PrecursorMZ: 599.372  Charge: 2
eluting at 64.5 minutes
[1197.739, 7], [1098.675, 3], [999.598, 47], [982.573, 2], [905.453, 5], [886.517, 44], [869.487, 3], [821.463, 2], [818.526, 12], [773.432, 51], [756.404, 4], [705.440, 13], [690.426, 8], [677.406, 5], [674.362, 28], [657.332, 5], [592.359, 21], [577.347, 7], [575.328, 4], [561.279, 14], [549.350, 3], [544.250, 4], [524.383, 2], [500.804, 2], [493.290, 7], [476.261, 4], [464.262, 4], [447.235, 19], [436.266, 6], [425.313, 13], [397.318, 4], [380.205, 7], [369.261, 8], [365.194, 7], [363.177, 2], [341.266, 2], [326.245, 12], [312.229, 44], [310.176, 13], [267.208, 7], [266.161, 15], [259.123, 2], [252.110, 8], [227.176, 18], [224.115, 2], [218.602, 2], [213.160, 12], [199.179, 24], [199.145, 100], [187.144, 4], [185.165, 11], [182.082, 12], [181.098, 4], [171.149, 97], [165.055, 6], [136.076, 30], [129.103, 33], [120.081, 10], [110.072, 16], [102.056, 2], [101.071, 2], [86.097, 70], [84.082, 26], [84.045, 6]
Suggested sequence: VVLLVINHKY
Estimated probability: 0.99
Could also be: n/a
Formula: C58H96N14O13
Calculated mass: 1196.7281 Da
Explained intensity: 81%
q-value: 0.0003
Order not fixed by the main ion series: none
Peak labels: 84.082 (imm K-NH3); 86.097 (imm L/I); 110.072 (imm H); 136.076 (imm Y); 171.149 (a2); 182.082 (y1); 185.165 (internal-VL-CO); 199.145 (b2); 199.179 (internal-LL-CO); 213.160 (internal-VL); 224.115 (internal-NH-CO); 227.176 (internal-LL); 252.110 (internal-NH); 266.161 (internal-HK); 310.176 (y2); 312.229 (b3); 326.245 (internal-VLL); 365.194 (internal-INH); 380.205 (internal-NHK); 397.318 (a4); 425.313 (b4); 447.235 (y3); 464.262 (internal-VINH); 493.290 (internal-INHK); 524.383 (b5); 544.250 (y4-NH3); 561.279 (y4); 657.332 (y5-NH3); 674.362 (y5); 756.404 (y6-NH3); 773.432 (y6); 869.487 (y7-NH3); 886.517 (y7); 982.573 (y8-NH3); 999.598 (y8); 1098.675 (y9); 1197.739 (p)

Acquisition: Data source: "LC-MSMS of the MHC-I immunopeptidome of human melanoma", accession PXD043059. The sample originates from Homo sapiens. Recorded for this sample: extract: MHC class I immunoprecipitated peptides. Prep note: protease digestion skipped. Note that the instrument was orbitrap.